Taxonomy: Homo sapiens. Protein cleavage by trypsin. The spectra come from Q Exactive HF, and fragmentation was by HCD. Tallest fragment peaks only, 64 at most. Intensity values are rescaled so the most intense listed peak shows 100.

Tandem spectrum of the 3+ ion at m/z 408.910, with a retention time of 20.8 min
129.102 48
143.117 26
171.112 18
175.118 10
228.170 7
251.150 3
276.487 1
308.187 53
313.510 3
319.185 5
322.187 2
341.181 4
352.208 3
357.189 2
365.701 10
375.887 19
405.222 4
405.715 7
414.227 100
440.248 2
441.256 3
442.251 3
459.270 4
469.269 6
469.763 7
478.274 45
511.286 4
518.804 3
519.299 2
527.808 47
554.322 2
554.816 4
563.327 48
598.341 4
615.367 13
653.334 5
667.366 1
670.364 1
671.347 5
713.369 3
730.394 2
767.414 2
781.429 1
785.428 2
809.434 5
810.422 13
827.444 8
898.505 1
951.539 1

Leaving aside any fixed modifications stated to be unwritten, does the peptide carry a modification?
No.

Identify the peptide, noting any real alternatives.
VAVKPDGVQRR
Probability: 0.99

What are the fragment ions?
143.117 a2, 171.112 b2, 175.118 y1, 228.170 int. VK, 308.187 y5 2+, 319.185 y8 3+, 341.181 int. KPD, 352.208 y9 3+, 357.189 y6-NH3 2+, 365.701 y6 2+, 375.887 y10 3+, 405.222 y7-H2O 2+, 405.715 y7-NH3 2+, 414.227 y7 2+, 440.248 int. VKPD, 441.256 int. GVQR, 442.251 y3-NH3, 469.269 y8-H2O 2+, 469.763 y8-NH3 2+, 478.274 y8 2+, 518.804 y9-H2O 2+, 519.299 y9-NH3 2+, 527.808 y9 2+, 554.322 y10-H2O 2+, 554.816 y10-NH3 2+, 563.327 y10 2+, 598.341 y5-NH3, 615.367 y5, 653.334 int. PDGVQR, 713.369 y6-NH3, 730.394 y6, 809.434 y7-H2O, 810.422 y7-NH3, 827.444 y7